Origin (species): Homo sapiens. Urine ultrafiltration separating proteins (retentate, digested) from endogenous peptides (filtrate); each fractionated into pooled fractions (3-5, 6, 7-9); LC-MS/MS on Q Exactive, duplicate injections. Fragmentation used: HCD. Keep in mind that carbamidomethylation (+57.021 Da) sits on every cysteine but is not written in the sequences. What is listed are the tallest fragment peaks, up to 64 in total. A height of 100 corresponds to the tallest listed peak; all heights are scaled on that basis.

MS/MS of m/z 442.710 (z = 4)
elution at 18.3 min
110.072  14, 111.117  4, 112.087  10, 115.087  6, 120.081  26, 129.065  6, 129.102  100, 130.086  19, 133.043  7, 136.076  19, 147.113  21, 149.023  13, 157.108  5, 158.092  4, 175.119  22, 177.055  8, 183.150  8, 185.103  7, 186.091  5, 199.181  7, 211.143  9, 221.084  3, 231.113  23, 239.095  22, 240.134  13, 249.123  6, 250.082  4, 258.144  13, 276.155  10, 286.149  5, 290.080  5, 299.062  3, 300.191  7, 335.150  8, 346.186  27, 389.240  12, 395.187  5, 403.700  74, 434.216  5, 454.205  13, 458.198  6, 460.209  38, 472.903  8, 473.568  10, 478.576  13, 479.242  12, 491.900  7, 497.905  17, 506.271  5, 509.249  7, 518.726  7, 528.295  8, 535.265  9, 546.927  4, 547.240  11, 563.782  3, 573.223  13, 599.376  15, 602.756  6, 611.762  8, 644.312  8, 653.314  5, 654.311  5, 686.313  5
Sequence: EFIREGDDDRTVCR
Probability correct: 90%
Mods: only the fixed ones | Elemental formula: C71H114N24O27S | Calculated mass: 1766.8006 Da | Observed mass: 1766.811 Da
Labelled peaks:
110.072  14 = none, 111.117  4 = none, 112.087  10 = imm(R-NH3), 115.087  6 = none, 120.081  26 = imm(F), 129.065  6 = none, 129.102  100 = none, 130.086  19 = none, 133.043  7 = imm(C(cam)), 136.076  19 = none, 147.113  21 = none, 149.023  13 = none, 157.108  5 = y1-H2O, 158.092  4 = y1-NH3, 175.119  22 = y1, 177.055  8 = none, 183.150  8 = none, 185.103  7 = none, 186.091  5 = none, 199.181  7 = none, 211.143  9 = none, 221.084  3 = none, 231.113  23 = none, 239.095  22 = none, 240.134  13 = none, 249.123  6 = a2, 250.082  4 = none, 258.144  13 = none, 276.155  10 = none, 286.149  5 = none, 290.080  5 = none, 299.062  3 = none, 300.191  7 = none, 335.150  8 = y2, 346.186  27 = y5^2, 389.240  12 = none, 395.187  5 = y6-NH3^2, 403.700  74 = y6^2, 434.216  5 = y3, 454.205  13 = none, 458.198  6 = int REGD, 460.209  38 = y11^3, 472.903  8 = none, 473.568  10 = none, 478.576  13 = none, 479.242  12 = none, 491.900  7 = none, 497.905  17 = y12^3, 506.271  5 = none, 509.249  7 = none, 518.726  7 = y8^2, 528.295  8 = b4-H2O, 535.265  9 = y4, 546.927  4 = y13^3, 547.240  11 = y9^2, 563.782  3 = none, 573.223  13 = none, 599.376  15 = none, 602.756  6 = y10-H2O^2, 611.762  8 = y10^2, 644.312  8 = none, 653.314  5 = none, 654.311  5 = none, 686.313  5 = none